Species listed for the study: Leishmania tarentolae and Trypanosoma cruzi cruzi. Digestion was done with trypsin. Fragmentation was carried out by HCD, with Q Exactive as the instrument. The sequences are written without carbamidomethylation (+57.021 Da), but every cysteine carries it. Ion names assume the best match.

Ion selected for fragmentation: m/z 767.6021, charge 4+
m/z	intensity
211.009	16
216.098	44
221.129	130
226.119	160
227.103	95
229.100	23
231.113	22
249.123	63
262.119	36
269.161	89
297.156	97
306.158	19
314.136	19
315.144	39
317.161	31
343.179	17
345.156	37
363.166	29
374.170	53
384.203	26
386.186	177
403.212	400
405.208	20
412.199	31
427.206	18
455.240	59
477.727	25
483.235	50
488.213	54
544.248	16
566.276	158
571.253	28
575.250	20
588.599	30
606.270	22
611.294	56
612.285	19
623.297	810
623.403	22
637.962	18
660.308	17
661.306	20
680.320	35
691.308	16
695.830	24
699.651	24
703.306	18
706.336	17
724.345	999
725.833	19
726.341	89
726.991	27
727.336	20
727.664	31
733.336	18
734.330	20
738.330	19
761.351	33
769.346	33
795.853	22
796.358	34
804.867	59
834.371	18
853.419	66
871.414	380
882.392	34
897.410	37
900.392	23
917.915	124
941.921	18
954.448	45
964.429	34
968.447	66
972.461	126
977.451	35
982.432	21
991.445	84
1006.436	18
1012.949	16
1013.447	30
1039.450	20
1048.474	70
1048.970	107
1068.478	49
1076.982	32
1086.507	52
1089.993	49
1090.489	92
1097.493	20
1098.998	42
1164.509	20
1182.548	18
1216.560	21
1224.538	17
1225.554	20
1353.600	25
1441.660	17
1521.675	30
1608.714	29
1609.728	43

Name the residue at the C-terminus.
Arginine (R)

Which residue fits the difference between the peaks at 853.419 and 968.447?
Gap of 115.028 observed, consistent with residue mass 115.027 for aspartate (D).

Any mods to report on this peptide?
No, none.

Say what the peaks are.
y2 = 306.16, y3 = 403.21, y4 = 566.28, y5 = 623.30, y6 = 724.35, y7 = 871.41, y8 = 972.46, y9 = 1086.51, b3 = 226.12, b4 = 297.16, b5 = 483.24, b6 = 611.29, b8 = 853.42, b9 = 968.45, b10 = 1097.49, b12^2+ = 695.83, b13 = 1521.68, b13^2+ = 761.35, b14 = 1608.71, b14^2+ = 804.87, b16^2+ = 917.92, b16^3+ = 612.29, b17^2+ = 991.45, b17^3+ = 661.31, b18^2+ = 1048.47, b19^2+ = 1099.00, y3-NH3 = 386.19, y5-NH3 = 606.27, y6-H2O = 706.34, y7-H2O^2+ = 427.21, y8-H2O = 954.45, y8-H2O^2+ = 477.73, y10-NH3 = 1216.56, y12-H2O = 1441.66, y16-NH3^2+ = 977.45, b14-H2O^2+ = 795.85, b14-NH3^2+ = 796.36, b17-H2O^2+ = 982.43, b19-H2O^2+ = 1089.99, b19-NH3^2+ = 1090.49, a4 = 269.16, a5 = 455.24, internal NT = 216.10, internal TF-CO = 221.13, internal PE = 227.10, internal PM = 229.10, internal TF-H2O = 231.11, internal TF = 249.12, internal FN = 262.12, internal SPE = 314.14, internal WQ = 315.14, internal FNT-H2O = 345.16, internal FNT = 363.17, internal PEF = 374.17, internal PGAW = 412.20, internal PEFN = 488.21, b18^2+ M+1 = 1048.97, b14 M+1 = 1609.73

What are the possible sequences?
1. APGAWQLEDERHMSPEFNTFTGYPMR: almost certain, 99%

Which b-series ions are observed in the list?
b3, b4, b5, b6, b8, b9, b10, b12, b13, b14, b16, b17, b18 and b19.

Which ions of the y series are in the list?
y2, y3, y4, y5, y6, y7, y8 and y9.

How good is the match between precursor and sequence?
The computed m/z is 767.6011; the error is therefore +1.3 ppm.